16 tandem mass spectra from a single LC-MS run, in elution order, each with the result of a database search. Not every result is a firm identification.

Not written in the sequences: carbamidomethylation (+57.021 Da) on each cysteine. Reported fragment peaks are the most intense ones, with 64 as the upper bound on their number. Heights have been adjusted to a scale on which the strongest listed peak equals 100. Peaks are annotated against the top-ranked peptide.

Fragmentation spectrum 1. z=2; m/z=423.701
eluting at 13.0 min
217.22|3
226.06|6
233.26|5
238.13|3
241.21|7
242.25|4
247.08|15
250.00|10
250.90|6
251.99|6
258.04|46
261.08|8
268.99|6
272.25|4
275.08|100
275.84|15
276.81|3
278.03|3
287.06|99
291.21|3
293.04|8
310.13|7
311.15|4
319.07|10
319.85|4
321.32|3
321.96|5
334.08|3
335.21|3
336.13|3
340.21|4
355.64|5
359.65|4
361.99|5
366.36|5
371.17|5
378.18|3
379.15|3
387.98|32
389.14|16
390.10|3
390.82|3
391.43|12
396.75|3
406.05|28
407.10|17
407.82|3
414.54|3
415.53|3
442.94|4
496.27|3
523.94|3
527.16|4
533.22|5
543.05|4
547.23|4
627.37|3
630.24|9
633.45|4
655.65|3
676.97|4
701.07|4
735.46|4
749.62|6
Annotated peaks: none
Peptide call: unidentified

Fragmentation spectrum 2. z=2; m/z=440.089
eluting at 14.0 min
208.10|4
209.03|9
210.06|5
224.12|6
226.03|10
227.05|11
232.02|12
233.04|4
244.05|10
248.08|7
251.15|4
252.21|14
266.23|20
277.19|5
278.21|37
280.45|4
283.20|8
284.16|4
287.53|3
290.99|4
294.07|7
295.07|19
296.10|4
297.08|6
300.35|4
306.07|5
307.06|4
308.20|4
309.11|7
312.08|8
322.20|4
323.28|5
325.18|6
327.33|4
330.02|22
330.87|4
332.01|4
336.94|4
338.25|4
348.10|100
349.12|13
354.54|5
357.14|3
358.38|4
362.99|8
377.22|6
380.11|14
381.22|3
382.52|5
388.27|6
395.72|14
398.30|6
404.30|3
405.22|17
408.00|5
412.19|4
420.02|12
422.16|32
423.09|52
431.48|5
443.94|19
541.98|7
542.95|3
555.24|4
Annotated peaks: none
Peptide call: unidentified

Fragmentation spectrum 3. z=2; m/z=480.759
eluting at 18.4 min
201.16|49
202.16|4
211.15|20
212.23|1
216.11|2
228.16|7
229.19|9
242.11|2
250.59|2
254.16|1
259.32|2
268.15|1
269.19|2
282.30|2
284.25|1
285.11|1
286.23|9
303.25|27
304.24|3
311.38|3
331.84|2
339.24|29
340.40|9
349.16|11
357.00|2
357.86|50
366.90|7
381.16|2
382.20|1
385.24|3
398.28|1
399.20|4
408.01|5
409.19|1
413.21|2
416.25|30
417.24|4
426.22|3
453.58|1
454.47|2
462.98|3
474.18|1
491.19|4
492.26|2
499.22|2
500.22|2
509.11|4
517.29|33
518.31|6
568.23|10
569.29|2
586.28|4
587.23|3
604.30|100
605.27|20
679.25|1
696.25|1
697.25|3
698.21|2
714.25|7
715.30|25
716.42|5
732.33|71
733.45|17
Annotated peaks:
303.25  y2 +QR
416.25  y3 +L
517.29  y4 +T
604.30  y5 +S
732.33  y6 +Q
229.19  b2 +EV
286.23  y2-NH3
399.20  y3-NH3
500.22  y4-NH3
586.28  y5-H2O
715.30  y6-NH3
357.86  y6-H2O(2+)
211.15  b2-H2O
339.24  b3-H2O
426.22  b4-H2O
201.16  a2
417.24  y3 M+1
518.31  y4 M+1
605.27  y5 M+1
716.42  y6-NH3 M+1
733.45  y6 M+1
Peptide call: EVQSTLQR (confidence 0.90)
Monoisotopic mass: 959.5036 Da
Species: Bacillus subtilis

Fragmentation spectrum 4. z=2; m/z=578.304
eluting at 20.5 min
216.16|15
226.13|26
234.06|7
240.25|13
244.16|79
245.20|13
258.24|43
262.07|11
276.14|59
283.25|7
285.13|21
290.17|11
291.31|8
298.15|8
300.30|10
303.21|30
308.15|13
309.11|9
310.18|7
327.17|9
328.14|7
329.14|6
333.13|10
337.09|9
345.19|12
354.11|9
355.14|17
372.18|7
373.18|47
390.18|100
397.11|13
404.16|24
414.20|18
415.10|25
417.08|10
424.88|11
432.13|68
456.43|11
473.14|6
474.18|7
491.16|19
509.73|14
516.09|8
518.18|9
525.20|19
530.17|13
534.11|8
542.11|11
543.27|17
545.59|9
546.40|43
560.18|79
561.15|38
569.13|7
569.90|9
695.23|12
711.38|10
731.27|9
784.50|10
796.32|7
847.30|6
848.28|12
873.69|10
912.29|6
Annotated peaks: none
Peptide call: not identified

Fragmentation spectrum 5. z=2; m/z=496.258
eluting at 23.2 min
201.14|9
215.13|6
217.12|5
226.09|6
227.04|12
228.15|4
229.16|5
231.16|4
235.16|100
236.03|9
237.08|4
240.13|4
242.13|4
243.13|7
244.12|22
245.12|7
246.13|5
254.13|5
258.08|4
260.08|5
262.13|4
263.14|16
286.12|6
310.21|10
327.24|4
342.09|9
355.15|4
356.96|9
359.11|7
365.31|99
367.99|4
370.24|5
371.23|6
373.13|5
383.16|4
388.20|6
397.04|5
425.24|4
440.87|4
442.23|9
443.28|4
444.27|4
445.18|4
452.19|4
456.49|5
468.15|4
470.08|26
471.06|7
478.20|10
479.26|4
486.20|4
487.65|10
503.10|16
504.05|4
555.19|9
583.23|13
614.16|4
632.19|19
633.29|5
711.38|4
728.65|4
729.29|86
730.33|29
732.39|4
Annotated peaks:
260.08  y2 +IK
388.20  y3 +Q
503.10  y4 +D
632.19  y5 +E
729.29  y6 +P
365.31  y6(2+)
263.14  b2 +YV
242.13  y2-H2O
486.20  y4-NH3
342.09  b3-H2O
235.16  a2
504.05  y4 M+1
633.29  y5 M+1
730.33  y6 M+1
Peptide call: YVPEDQIK (confidence 0.85)
Monoisotopic mass: 990.5022 Da
Species: Bacillus subtilis

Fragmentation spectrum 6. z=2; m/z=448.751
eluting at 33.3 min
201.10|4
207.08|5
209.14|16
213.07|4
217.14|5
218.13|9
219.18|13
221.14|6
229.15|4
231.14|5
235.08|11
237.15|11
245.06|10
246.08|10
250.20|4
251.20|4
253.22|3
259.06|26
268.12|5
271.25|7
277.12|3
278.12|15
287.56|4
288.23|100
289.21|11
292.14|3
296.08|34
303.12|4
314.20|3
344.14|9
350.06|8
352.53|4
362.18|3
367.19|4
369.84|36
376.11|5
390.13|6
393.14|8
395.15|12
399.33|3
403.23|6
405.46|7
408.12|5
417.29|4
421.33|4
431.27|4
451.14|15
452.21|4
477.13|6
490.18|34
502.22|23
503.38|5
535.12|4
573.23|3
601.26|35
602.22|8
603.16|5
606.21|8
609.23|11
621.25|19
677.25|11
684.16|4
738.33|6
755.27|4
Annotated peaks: none
Peptide call: not identified

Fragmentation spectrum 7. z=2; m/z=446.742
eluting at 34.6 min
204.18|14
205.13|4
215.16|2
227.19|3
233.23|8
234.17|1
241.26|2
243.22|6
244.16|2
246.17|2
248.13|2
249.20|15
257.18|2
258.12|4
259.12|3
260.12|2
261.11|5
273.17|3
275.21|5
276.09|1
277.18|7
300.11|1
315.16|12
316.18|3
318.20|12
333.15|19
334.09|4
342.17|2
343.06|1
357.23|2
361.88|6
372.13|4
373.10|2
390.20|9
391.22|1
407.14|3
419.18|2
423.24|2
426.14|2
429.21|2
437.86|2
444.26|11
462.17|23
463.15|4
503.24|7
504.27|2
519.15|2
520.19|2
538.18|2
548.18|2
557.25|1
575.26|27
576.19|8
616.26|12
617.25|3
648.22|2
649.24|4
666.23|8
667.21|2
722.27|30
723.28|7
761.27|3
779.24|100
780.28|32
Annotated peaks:
204.18  y2 +GK
333.15  y3 +E
462.17  y4 +E
575.26  y5 +L
722.27  y6 +F
779.24  y7 +G
390.20  y7(2+)
318.20  b3 +IGF
315.16  y3-H2O
444.26  y4-H2O
761.27  y7-H2O
463.15  y4 M+1
576.19  y5 M+1
723.28  y6 M+1
780.28  y7 M+1
Peptide call: IGFLEEGK (confidence 0.95)
Monoisotopic mass: 891.4702 Da
Species: Bacillus subtilis

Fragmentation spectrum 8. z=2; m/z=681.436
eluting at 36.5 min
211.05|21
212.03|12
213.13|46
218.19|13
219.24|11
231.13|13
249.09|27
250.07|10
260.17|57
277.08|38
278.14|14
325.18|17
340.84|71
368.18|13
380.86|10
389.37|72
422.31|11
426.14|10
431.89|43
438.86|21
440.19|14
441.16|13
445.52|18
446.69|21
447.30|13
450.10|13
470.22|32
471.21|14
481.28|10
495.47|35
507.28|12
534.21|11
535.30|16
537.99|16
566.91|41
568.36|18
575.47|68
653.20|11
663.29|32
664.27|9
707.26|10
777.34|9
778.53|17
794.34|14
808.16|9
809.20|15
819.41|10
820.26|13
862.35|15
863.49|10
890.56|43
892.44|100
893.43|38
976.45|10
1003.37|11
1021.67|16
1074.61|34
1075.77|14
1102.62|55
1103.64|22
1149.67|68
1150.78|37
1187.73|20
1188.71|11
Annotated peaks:
260.17  y2 +IK
470.22  y4 +PL
1149.67  y10
575.47  y10(2+)
213.13  b2 +VI
778.53  b7
892.44  b8 +N
495.47  b9(2+) +P
1102.62  b10 +L
1187.73  a11
471.21  y4 M+1
893.43  b8 M+1
1103.64  b10 M+1
1150.78  y10 M+1
Peptide call: VIPNRVVNPLIK (confidence 0.30)

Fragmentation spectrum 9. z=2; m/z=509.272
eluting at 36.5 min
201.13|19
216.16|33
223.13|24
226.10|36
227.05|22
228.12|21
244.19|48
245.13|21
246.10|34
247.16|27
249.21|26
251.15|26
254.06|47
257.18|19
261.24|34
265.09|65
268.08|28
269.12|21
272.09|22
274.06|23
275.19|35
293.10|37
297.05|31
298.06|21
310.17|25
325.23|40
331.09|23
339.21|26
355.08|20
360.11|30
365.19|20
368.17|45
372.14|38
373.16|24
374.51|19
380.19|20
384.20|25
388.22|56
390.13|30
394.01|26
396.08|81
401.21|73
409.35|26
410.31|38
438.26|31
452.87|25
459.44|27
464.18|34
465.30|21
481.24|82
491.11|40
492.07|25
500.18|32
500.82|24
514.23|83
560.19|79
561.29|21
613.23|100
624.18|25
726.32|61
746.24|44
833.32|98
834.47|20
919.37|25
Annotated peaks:
261.24  y2 +NK
390.13  y3 +E
560.19  y5 +GL
746.24  y6 +W
833.32  y7 +S
272.09  b3 +ALS
254.06  b3-H2O
244.19  a3
500.18  precursor-H2O(2+)
561.29  y5 M+1
834.47  y7 M+1
Peptide call: ALSWGLENK (confidence 0.75)

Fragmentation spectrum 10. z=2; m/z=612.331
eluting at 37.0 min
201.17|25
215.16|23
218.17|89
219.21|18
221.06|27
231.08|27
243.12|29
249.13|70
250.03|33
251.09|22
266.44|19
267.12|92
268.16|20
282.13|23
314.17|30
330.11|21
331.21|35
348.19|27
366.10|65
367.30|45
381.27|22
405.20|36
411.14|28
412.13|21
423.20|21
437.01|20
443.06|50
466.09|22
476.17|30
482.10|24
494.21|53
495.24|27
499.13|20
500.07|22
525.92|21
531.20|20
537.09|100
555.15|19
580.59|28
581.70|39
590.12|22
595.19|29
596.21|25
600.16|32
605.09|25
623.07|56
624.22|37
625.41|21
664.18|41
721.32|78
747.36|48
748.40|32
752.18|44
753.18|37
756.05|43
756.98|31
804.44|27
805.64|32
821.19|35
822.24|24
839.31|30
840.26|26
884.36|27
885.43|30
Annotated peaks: none
Peptide call: no reliable match

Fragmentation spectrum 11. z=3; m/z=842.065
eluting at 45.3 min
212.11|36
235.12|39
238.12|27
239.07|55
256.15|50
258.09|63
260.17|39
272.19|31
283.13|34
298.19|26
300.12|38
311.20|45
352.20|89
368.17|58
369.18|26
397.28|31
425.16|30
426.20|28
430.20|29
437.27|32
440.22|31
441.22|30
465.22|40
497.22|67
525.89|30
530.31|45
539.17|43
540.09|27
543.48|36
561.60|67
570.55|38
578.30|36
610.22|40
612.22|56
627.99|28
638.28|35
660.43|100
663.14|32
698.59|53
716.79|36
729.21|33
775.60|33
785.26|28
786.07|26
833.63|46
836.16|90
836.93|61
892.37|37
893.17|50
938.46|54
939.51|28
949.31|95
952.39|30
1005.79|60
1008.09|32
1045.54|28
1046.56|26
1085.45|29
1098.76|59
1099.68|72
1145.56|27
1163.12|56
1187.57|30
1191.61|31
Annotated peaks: none
Peptide call: unassigned

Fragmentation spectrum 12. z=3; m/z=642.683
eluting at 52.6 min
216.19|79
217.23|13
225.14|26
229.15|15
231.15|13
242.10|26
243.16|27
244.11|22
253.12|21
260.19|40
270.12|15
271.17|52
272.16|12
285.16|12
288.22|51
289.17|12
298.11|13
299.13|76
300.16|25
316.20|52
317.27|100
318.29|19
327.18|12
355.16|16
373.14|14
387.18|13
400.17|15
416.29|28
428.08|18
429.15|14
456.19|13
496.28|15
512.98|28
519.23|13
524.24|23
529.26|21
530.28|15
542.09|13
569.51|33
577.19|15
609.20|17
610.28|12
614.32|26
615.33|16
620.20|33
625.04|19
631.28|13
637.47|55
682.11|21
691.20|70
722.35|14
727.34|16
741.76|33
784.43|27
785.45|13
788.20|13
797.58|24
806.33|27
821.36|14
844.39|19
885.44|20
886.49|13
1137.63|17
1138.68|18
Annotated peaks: none
Peptide call: none found

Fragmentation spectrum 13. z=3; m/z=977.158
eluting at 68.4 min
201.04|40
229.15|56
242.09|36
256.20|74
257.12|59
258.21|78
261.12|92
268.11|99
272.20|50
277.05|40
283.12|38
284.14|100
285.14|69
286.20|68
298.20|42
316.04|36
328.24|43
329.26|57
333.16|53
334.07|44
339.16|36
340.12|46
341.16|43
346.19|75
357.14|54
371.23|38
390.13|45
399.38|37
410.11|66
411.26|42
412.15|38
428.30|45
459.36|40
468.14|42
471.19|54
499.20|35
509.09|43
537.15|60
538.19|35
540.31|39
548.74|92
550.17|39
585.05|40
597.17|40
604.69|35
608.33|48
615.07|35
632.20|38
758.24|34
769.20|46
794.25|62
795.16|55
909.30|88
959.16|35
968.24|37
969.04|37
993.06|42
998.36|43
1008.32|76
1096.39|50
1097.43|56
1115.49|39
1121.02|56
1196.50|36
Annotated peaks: none
Peptide call: unassigned

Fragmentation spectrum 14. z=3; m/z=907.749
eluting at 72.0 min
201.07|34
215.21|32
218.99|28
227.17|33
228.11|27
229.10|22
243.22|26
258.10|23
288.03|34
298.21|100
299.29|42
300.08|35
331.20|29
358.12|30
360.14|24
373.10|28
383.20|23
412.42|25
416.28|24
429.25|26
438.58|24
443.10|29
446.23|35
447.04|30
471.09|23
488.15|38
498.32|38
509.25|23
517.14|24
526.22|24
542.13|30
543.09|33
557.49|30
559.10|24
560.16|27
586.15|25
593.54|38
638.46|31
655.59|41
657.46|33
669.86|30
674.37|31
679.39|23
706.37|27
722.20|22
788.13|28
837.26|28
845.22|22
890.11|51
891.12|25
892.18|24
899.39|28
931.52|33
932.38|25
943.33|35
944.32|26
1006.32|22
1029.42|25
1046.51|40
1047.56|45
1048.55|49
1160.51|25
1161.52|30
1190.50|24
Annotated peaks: none
Peptide call: no reliable match

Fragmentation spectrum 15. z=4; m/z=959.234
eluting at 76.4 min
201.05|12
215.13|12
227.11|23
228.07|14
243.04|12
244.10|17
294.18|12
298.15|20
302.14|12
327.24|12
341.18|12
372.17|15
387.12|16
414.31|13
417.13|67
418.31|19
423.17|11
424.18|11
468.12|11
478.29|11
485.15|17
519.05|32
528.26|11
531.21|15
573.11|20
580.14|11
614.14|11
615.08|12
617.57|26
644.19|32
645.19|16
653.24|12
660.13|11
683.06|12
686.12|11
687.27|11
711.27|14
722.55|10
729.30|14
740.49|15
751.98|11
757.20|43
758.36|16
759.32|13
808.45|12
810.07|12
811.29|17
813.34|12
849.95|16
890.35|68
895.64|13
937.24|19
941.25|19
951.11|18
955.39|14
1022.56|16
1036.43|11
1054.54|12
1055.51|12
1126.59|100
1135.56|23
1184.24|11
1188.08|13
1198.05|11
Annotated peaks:
294.18  y2 +FK
423.17  y3 +E
227.11  b2 +II
387.12  b3 +C
615.08  b5 +VE
686.12  b6 +A
757.20  b7 +A
955.39  b9 +PT
1054.54  b10 +V
468.12  b4-H2O
1036.43  b10-H2O
758.36  b7 M+1
Peptide call: IICVEAAPTVLPGFDPELVDYAVHYLEENGVEFK (confidence 0.90)
Monoisotopic mass: 3832.8910 Da
Species: Bacillus subtilis

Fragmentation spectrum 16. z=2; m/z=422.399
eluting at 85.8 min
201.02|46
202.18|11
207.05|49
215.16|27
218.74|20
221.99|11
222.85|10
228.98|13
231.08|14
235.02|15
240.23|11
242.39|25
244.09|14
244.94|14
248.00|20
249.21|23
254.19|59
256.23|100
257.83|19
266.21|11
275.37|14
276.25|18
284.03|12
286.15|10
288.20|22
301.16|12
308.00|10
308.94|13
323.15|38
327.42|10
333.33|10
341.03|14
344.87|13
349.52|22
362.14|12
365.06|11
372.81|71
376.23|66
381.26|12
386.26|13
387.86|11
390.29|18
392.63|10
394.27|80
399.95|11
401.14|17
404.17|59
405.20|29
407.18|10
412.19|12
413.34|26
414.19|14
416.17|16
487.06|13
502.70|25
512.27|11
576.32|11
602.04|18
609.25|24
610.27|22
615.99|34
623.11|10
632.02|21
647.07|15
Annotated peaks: none
Peptide call: unknown

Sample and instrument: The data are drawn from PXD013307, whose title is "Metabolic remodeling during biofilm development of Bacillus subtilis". The sample under study is from Bacillus subtilis subsp. subtilis NCIB 3610 = ATCC 6051 = DSM 10. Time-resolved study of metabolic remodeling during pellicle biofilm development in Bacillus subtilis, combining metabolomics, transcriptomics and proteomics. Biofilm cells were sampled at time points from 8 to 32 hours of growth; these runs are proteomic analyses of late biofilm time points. Recorded for this sample: strain: NCIB 3610; material: pellicle biofilm cells; time: 32 h. Protein digestion was performed with trypsin. These are HCD spectra. Fragment m/z values are accurate only to about 0.5.